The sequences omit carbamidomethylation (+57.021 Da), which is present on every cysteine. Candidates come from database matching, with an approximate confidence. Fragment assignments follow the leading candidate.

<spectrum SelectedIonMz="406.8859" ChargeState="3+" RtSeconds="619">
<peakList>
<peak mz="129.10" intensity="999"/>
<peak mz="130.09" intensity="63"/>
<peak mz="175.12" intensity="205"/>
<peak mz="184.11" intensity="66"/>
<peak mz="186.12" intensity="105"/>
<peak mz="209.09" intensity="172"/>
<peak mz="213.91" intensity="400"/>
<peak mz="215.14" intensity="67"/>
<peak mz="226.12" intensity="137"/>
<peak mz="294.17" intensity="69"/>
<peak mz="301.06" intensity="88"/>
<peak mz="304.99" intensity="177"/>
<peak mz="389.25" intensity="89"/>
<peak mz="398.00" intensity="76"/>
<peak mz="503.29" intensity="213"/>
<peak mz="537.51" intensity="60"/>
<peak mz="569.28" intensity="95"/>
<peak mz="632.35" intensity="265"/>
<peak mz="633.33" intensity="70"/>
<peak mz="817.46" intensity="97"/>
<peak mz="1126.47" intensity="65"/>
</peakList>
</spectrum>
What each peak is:
175.12  y1+
389.25  y3+
503.29  y4+
817.46  y7+
186.12  y3-H2O++
226.12  b2-H2O+
Ranked matches:
#1 DKGTGKENTIR | 0.90
Mods: none | Elemental formula: C49H87N17O19 | Error: -0.4 ppm | Bonds covered: 4 of 10 | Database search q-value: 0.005 | Protein match: Chaperone protein DnaK (dnaK, P9WMJ9) | Protein positions: 464-474 | Species: Mycobacterium tuberculosis | Measured neutral mass: 1217.636 Da

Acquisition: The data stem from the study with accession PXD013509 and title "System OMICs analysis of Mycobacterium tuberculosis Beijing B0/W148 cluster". The sample derives from Mycobacterium tuberculosis. Conditions of this sample: material: cells; medium: Middlebrook 7H9 with OADC; extract: whole-cell lysate, in-gel trypsin digest. Digestion of the proteins employed trypsin. For these measurements the instrument was Q Exactive.